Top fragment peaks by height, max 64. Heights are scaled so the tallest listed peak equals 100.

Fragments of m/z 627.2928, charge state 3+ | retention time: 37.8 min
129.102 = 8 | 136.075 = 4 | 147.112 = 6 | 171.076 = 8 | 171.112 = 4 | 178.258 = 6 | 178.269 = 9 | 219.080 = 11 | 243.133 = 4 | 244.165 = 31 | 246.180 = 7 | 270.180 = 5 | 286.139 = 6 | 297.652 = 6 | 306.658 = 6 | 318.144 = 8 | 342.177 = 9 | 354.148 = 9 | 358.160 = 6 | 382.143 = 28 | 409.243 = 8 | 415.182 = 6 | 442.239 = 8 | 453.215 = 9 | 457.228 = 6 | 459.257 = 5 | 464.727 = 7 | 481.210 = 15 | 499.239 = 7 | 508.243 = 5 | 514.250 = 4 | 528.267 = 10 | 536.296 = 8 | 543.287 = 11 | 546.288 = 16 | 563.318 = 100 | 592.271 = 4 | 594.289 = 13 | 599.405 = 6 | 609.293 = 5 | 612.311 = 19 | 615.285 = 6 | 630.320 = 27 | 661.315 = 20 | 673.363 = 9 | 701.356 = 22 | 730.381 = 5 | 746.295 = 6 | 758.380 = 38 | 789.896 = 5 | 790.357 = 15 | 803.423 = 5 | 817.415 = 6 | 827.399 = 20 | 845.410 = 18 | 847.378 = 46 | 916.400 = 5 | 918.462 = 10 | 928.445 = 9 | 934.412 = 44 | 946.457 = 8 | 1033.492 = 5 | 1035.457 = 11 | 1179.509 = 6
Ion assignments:
y1+ +K: 147.112
y2+ +P: 244.165
y4+ +SQ: 459.257
y5+ +S: 546.288
y6+ +D: 661.315
y7+ +E: 790.357
y8+ +G: 847.378
y9+ +S: 934.412
y10+ +T: 1035.457
y12+ +GS: 1179.509
b4+: 442.239
b5+ +T: 543.287
b6+ +S: 630.320
b7+ +A: 701.356
b8+ +G: 758.380
b9+ +S: 845.410
b10+ +T: 946.457
b11+ +S: 1033.492
y1-H2O+: 129.102
y9-H2O+: 916.400
b6-H2O+: 612.311
b6-H2O++: 306.658
b7-H2O++: 342.177
b9-H2O+: 827.399
b10-H2O+: 928.445
b10-H2O++: 464.727
b11-H2O++: 508.243
a7+: 673.363
a8+: 730.381
a9+: 817.415
a10+: 918.462
internal GDI: 286.139
Call: RGDITSAGSTSGEDSSQPK (confidence 99%)
Formula: C73H122N24O34
Calculated monoisotopic mass: 1878.8555 Da
Mass error: +0.6 ppm
Explained intensity: 58%
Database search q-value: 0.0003
Measured neutral mass: 1878.857 Da

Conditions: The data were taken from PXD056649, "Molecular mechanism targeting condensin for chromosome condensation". Sample origin: Saccharomyces cerevisiae. Conditions of this sample: material: recombinant full-length Sgo1 with condensin holo-complex; treatment: BS3 crosslinking; extract: gel band, GluC then trypsin digest. Cleavage enzyme: trypsin. Instrument: Orbitrap Fusion Lumos.